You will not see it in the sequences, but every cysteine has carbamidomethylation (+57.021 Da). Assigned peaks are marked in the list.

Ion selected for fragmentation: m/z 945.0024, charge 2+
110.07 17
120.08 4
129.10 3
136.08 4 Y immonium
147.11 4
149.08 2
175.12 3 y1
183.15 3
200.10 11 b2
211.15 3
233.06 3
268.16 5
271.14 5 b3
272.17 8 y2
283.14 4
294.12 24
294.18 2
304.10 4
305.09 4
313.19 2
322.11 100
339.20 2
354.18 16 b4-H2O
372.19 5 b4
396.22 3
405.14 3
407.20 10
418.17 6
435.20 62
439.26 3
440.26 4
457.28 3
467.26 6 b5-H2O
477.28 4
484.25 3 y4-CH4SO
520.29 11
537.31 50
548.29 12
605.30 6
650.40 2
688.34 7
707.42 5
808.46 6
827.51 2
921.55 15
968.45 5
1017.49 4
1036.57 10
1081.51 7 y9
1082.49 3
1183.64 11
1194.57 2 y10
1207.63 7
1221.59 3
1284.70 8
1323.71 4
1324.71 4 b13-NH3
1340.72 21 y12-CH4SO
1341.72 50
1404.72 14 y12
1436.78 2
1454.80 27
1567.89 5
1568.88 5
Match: AQATIPLLGYVVDEM[Oxidation]PR - high, 90%
Intensity explained: 16%
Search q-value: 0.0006
Residues whose order the peaks leave open: A1-Q2, P6-L7, G9-M15

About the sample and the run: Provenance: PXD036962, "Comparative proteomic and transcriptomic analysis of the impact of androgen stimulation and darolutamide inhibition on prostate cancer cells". The sample is from Homo sapiens. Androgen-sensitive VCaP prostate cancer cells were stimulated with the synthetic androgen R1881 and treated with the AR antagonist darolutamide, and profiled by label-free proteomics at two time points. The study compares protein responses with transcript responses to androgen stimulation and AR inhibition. Sample conditions: strain: VCaP; material: prostate cancer cell line. The digest was prepared with trypsin. Recorded with HCD fragmentation (instrument: Q Exactive Plus).